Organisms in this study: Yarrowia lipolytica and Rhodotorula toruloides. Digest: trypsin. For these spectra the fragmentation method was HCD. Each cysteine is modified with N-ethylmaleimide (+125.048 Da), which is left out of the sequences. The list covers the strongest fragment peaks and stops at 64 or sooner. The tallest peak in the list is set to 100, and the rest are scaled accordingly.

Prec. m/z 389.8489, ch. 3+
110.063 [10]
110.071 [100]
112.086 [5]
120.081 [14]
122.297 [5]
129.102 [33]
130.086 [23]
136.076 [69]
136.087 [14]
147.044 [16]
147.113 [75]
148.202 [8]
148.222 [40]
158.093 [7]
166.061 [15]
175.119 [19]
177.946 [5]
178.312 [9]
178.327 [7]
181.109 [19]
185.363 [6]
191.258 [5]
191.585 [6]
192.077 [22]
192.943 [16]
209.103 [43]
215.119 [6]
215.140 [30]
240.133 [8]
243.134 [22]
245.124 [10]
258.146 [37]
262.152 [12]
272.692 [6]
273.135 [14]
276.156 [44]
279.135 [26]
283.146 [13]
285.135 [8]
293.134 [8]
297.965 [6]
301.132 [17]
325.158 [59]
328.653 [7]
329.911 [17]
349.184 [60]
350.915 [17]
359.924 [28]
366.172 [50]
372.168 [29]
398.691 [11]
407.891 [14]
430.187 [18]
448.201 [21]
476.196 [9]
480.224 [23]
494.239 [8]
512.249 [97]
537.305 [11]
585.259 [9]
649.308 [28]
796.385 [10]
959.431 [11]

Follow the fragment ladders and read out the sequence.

For precursor m/z 389.8489 and charge 3+: neutral mass 1166.525 Da.

y fragments, read from the C-terminus, starting with one water and one proton (19.018):
y1 175.119: +156.101 = R
y2 262.152: +87.033 = S
y3 349.184: +87.032 = S
y4 512.249: +163.065 = Y
y5 649.308: +137.059 = H
y6 796.385: +147.077 = F
Interval from the last y ion to the full peptide (MH+): 371.15 = a gap (residues unknown)

With a proton (1.007) as the starting point, the b ladder from the N-terminus reads:
b2 209.103: +208.096 = a gap that fits A + H (order open)
b3 372.168: +163.065 = Y

From these steps alone: {208.096}YFHYSSR.

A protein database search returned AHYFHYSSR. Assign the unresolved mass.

208.096 = AH (calculated 208.096)
The whole peptide comes to 1166.526 Da, against 1166.525 measured.

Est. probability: 99%
Assignments: 110.071 is imm. H, 112.086 is imm. R-NH3, 120.081 is imm. F, 136.076 is imm. Y, 158.093 is y1-NH3, 175.119 is y1, 181.109 is a2, 209.103 is b2, 245.124 is y2-NH3, 262.152 is y2, 273.135 is internal HY-CO, 285.135 is internal FH, 301.132 is internal HY, 325.158 is y5++, 328.653 is b5++, 349.184 is y3, 366.172 is y8+++, 372.168 is b3, 398.691 is y6++, 448.201 is internal HYF, 480.224 is y7++, 494.239 is y4-H2O, 512.249 is y4, 585.259 is internal HYFH, 649.308 is y5, 796.385 is y6